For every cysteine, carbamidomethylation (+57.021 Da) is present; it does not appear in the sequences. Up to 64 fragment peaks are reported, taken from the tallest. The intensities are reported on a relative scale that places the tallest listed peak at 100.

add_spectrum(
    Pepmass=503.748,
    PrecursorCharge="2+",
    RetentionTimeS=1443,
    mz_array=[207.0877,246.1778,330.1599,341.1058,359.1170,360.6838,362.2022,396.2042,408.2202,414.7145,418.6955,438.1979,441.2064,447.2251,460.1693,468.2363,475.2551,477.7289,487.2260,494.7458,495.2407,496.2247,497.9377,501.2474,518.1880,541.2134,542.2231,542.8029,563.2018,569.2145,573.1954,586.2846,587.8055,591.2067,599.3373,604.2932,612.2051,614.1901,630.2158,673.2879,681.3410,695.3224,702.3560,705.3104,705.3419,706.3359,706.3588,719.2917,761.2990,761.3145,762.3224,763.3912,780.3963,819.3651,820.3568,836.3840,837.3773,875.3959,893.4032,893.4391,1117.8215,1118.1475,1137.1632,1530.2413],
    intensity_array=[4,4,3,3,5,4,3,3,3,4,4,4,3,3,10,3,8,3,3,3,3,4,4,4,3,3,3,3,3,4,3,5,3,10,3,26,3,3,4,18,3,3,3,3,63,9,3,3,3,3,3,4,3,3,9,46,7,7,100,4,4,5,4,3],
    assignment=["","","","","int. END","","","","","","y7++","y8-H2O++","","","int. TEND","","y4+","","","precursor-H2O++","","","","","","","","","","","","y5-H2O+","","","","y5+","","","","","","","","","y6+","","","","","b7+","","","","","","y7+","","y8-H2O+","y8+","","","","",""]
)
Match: LGMTENDVK
Estimated probability: 0.99
Mods: none; Monoisotopic mass: 1005.4801 Da; Backbone bonds with an ion: 6 of 8; Taxon: Candidatus Lokiarchaeum; Precursor neutral mass: 1005.481 Da; Stretches of unproven order: N6-D7, V8-K9

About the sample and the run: Derived from Candidatus Lokiarchaeum ossiferum. Experimental condition: material: formaldehyde-crosslinked cell lysate; treatment: IgG beads (control); extract: immunoprecipitation, on-bead digest. Digested with trypsin. Measured on timsTOF HT.